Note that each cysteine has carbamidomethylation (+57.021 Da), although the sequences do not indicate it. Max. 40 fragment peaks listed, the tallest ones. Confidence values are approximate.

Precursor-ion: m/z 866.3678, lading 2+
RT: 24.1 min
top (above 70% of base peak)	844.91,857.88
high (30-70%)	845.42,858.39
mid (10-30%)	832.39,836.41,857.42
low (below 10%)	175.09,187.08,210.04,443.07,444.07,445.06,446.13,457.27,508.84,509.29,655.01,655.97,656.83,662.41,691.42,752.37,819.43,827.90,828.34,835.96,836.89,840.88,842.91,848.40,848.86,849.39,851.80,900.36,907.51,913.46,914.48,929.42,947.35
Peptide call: (carb)-WGNNNRDNNNSNNR (long shot)
Neutral mass: 1730.721 Da
Peak annotations: y1 at 175.09, y7 at 832.39, y8 at 947.35, b7 at 900.36, y8-18 at 929.42, precursor-18^2 at 857.42

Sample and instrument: Sample organism: Homo sapiens. Proteins were proteolysed with trypsin. Data were collected with HCD fragmentation on Orbitrap Fusion Lumos. Low-resolution MS/MS; allow 0.5 m/z on fragment masses.